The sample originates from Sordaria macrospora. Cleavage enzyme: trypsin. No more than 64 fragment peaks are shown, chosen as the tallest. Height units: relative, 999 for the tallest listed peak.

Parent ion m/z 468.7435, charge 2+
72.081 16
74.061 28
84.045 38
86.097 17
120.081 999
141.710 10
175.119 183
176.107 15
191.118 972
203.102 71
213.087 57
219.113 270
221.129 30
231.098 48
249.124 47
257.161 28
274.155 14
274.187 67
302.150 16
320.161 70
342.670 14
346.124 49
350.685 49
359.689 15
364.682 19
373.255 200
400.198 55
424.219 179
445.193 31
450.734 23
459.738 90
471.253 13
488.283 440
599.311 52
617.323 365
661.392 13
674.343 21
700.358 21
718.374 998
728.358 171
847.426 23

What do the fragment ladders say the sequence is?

The precursor appears at m/z 468.7435 with charge 2+; its neutral mass is 935.472 Da.

y fragments, read from the C-terminus, starting with one water and one proton (19.018):
y1 175.119: +156.101 = R
y2 274.187: +99.068 = V
y3 373.255: +99.068 = V
y4 488.283: +115.028 = D
y5 617.323: +129.040 = E
y6 718.374: +101.051 = T
Delta (MH+ - last y): 218.11 = perhaps A + F (order unknown)

b series read N-terminus first; origin at a proton (1.007):
b2 219.113: +218.106 = perhaps A + F (order unknown)
b3 320.161: +101.048 = T

What the steps support is {218.106}TEDVVR; they leave the rest open.

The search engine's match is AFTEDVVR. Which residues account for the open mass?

Gap 218.106 -> AF (218.106)
Total: 935.471 Da calculated, 935.472 Da from the precursor.

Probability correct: 99%
Ions assigned: 72.081 immonium V, 74.061 immonium T, 84.045 immonium E-H2O, 120.081 immonium F, 175.119 y1, 191.118 a2, 203.102 TE-CO internal, 213.087 TE-H2O internal, 219.113 b2, 221.129 FT-CO internal, 231.098 TE internal, 249.124 FT internal, 257.161 y2-NH3, 274.187 y2, 302.150 b3-H2O, 320.161 b3, 346.124 TED internal, 350.685 y6-H2O²⁺, 359.689 y6²⁺, 373.255 y3, 424.219 y7-H2O²⁺, 445.193 TEDV internal, 459.738 prec-H2O²⁺, 471.253 y4-NH3, 488.283 y4, 599.311 y5-H2O, 617.323 y5, 700.358 y6-H2O, 718.374 y6, 847.426 y7-H2O